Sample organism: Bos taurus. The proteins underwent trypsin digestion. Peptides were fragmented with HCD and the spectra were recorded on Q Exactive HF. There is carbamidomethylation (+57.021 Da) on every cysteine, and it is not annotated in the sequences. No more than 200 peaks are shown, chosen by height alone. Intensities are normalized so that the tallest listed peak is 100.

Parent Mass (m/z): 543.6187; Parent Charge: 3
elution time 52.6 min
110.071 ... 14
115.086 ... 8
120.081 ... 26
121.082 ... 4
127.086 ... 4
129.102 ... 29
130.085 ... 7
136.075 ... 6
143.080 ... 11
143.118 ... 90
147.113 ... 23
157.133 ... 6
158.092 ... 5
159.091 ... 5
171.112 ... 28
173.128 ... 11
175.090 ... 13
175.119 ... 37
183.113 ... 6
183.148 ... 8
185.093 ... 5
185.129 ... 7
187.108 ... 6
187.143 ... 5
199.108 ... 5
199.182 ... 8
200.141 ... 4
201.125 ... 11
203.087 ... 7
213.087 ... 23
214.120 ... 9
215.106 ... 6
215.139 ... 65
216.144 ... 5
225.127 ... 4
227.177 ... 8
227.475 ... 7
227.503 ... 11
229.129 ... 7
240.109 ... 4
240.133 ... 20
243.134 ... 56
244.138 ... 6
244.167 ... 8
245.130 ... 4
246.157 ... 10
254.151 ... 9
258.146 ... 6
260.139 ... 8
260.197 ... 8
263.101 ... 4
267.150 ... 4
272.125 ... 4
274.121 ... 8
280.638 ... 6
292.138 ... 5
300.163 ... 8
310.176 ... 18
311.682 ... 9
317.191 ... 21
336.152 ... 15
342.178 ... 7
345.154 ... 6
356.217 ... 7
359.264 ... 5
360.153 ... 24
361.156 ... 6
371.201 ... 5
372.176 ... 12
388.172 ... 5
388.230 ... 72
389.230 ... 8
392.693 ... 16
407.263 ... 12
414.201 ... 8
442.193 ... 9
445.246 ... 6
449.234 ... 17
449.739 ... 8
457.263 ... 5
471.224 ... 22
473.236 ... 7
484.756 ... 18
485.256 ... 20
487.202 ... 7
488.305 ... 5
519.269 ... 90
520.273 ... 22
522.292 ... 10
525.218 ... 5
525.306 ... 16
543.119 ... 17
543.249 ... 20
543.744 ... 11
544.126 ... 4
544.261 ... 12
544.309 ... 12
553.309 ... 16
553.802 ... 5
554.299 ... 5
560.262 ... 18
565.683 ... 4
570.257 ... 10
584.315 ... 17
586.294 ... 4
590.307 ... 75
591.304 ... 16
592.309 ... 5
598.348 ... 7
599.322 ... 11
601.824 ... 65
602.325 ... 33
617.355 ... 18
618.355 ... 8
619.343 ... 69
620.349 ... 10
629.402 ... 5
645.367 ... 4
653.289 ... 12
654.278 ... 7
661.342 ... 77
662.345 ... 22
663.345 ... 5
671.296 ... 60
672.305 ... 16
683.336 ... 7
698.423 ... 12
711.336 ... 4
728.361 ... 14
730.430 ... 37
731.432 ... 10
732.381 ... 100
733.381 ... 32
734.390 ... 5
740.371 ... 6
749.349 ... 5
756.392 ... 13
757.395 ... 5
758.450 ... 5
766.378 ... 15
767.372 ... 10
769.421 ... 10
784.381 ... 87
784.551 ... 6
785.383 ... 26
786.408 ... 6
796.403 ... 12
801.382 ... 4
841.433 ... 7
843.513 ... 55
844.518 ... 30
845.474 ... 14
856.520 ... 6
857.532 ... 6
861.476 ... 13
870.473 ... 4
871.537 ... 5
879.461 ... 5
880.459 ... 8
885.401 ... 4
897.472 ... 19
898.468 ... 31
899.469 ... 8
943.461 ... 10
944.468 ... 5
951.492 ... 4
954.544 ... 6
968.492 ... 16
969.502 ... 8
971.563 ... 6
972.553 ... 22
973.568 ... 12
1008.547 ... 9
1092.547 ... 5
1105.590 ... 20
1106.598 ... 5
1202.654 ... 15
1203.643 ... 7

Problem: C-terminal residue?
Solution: That is arginine (R).

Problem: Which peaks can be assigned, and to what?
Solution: 175.12 is y1 +R | 246.16 is y2 +A | 317.19 is y3 +A | 388.23 is y4 +A | 519.27 is y5 +M | 260.14 is y5^2 | 590.31 is y6 +A | 661.34 is y7 +A | 732.38 is y8 +A | 845.47 is y9 +L | 199.11 is b2 +TP | 414.20 is b4 +SQ | 671.30 is b6 +EQ | 784.38 is b7 +L | 897.47 is b8 +L | 968.49 is b9 +A | 158.09 is y1-NH3 | 229.13 is y2-NH3 | 300.16 is y3-NH3 | 371.20 is y4-NH3 | 599.32 is y12-H2O^2 | 653.29 is b6-H2O | 654.28 is b6-NH3 | 766.38 is b7-H2O | 879.46 is b8-H2O | 951.49 is b9-NH3 | 1092.55 is b11-H2O | 171.11 is a2 | 258.15 is a3 | 756.39 is a7 | 214.12 is AAA internal | 274.12 is AAM internal | 442.19 is PSQE internal | 683.34 is PSQEQL internal | 389.23 is y4+i | 520.27 is y5+i | 591.30 is y6+i | 592.31 is y6+2i | 662.35 is y7+i | 663.35 is y7+2i | 672.31 is b6+i | 733.38 is y8+i | 734.39 is y8+2i | 757.40 is a7+i | 785.38 is b7+i | 969.50 is b9+i

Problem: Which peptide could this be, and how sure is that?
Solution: TPSQEQLLAAAMAAAR
Match probability: 98%
Also possible: none
Probable co-eluting peptide: GIEKPPFELPDFIK [z=3] - 147.11 is y1 | 260.20 is y2 | 407.26 is y3 | 522.29 is y4 | 525.31 is b5 | 619.34 is y5 | 769.42 is b7 | 861.48 is y7 | 898.47 is b8 | 1105.59 is y9